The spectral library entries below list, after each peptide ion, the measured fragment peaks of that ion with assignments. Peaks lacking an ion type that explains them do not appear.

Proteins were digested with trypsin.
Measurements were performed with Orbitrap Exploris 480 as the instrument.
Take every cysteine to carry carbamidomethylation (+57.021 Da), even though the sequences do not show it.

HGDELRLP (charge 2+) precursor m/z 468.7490
  110.071 ; intensité 96 [immonium H]
  167.093 ; intensité 8 [a2+]
  195.088 ; intensité 19 [b2+]
  411.221 ; intensité 4 [b7++]
  439.157 ; intensité 4 [b4+]
  498.341 ; intensité 14 [y4+]
  627.382 ; intensité 15 [y5+]
  691.316 ; intensité 6 [b6-NH3+]
  708.342 ; intensité 15 [b6+]
  742.409 ; intensité 20 [y6+]
  799.430 ; intensité 100 [y7+]
  936.489 ; intensité 100 [precursor+]
Probability: 0.99